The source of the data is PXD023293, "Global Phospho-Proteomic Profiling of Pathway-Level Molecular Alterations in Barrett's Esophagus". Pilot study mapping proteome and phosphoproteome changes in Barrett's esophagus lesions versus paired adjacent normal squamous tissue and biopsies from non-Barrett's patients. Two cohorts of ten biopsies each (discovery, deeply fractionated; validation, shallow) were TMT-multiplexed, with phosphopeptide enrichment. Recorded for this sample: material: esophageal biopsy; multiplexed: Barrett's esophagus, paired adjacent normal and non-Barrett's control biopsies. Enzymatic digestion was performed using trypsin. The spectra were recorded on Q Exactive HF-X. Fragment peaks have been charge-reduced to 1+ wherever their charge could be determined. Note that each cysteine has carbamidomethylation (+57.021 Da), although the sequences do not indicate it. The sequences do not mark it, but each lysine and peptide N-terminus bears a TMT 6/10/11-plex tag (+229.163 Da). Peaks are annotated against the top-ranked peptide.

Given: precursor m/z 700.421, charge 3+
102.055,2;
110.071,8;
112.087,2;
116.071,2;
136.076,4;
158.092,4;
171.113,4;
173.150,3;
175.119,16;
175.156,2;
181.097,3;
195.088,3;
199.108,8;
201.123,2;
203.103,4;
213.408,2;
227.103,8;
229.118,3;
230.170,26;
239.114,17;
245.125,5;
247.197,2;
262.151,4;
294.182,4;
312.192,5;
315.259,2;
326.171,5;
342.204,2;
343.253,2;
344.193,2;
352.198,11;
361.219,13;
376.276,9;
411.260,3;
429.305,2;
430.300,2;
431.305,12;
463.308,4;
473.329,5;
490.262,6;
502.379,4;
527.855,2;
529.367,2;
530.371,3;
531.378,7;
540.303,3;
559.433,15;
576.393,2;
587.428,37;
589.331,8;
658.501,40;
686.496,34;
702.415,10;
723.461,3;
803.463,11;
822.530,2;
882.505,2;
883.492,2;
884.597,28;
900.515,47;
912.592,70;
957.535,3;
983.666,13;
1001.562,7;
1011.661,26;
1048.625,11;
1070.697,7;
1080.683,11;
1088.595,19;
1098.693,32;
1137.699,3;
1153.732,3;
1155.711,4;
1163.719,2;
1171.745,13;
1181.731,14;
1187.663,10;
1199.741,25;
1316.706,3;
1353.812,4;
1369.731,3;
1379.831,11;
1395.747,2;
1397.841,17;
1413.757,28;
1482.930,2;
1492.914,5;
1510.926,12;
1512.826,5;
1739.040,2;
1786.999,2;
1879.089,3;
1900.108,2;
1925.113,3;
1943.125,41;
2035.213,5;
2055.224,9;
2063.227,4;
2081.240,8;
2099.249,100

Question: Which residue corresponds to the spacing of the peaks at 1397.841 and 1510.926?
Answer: The separation is 113.085, consistent with leucine or isoleucine (L/I) at residue mass 113.084.

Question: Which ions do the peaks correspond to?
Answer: 175.12: y1, 262.15: y2, 361.22: y3, 490.26: y4, 589.33: y5, 702.42: y6, 803.46: y7, 900.52: y8, 1001.56: y9, 1088.60: y10, 1187.66: y11, 1316.71: y12, 1413.76: y13, 1512.83: y14, 587.43: b1, 686.50: b2, 912.59: b4, 1011.66: b5, 1098.69: b6, 1199.74: b7, 1397.84: b9, 1510.93: b10, 1739.04: b12, 158.09: y1-NH3, 245.13: y2-NH3, 344.19: y3-NH3, 882.51: y8-H2O, 883.49: y8-NH3, 1395.75: y13-H2O, 1080.68: b6-H2O, 1181.73: b7-H2O, 1379.83: b9-H2O, 1492.91: b10-H2O, 559.43: a1, 658.50: a2, 884.60: a4, 983.67: a5, 1070.70: a6, 1171.75: a7, 1482.93: a10, 2099.25: precursor, 171.11: internal TP-CO, 181.10: internal TP-H2O, 199.11: internal TP, 201.12: internal Q(deam)V-CO, 227.10: internal PQ(deam), 229.12: internal Q(deam)V, 294.18: internal PTL-H2O, 312.19: internal PTL, 326.17: internal VPQ(deam), 342.20: internal LVE, 411.26: internal PTLV, 540.30: internal PTLVE, 102.06: imm. E, 112.09: imm. R-NH3, 230.17: cleaved tag

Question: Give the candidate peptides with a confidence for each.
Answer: KVPQ(deam)VSTPTLVEVSR
Chance of being right: 99%

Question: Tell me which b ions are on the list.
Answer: b1, b2, b4, b5, b6, b7, b9, b10 and b12.